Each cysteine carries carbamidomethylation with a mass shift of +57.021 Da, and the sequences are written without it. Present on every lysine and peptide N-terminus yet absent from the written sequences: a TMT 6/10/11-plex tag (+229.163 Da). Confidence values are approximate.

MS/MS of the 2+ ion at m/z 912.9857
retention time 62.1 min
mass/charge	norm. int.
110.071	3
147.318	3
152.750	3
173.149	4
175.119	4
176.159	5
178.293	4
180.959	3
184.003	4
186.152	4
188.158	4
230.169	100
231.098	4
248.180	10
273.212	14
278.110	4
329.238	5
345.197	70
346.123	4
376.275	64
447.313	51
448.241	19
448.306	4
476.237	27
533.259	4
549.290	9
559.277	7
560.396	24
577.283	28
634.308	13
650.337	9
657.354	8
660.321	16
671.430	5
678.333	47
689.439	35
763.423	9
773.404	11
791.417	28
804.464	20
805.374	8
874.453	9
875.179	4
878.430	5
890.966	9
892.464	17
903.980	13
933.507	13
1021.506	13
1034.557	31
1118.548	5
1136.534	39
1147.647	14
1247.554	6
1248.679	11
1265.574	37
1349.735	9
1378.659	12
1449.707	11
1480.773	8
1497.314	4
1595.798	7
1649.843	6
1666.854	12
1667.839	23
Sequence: DMTTITEDEIAK
Chance of being right: 99%
Mass error: -1.3 ppm
Share of listed intensity explained: 82%
Protein match: Splicing factor Cactin (Cactin, Q9CS00)
Protein positions: 387-398
Species: Mus musculus
Ion assignments: {"376.275": "y1", "447.313": "y2", "560.396": "y3", "689.439": "y4", "804.464": "y5", "933.507": "y6", "1034.557": "y7", "1147.647": "y8", "1248.679": "y9", "1349.735": "y10", "1480.773": "y11", "345.197": "b1", "476.237": "b2", "577.283": "b3", "678.333": "b4", "791.417": "b5", "892.464": "b6", "1021.506": "b7", "1136.534": "b8", "1265.574": "b9", "1378.659": "b10", "1449.707": "b11", "671.430": "y4-H2O", "559.277": "b3-H2O", "660.321": "b4-H2O", "773.404": "b5-H2O", "874.453": "b6-H2O", "1247.554": "b9-H2O", "448.241": "a2", "549.290": "a3", "650.337": "a4", "763.423": "a5", "903.980": "p-H2O^2", "231.098": "internal TE", "346.123": "internal TED", "230.169": "cleaved tag"}

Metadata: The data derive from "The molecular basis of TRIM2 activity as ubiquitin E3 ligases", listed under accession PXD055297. The study covers Homo sapiens and Mus musculus. Sample details: method: TMT isobaric labelling, high pH reversed-phase fractionation, nanoLC-MS/MS DDA; fraction: fraction 7. Protease: trypsin. MS/MS fragmentation: HCD.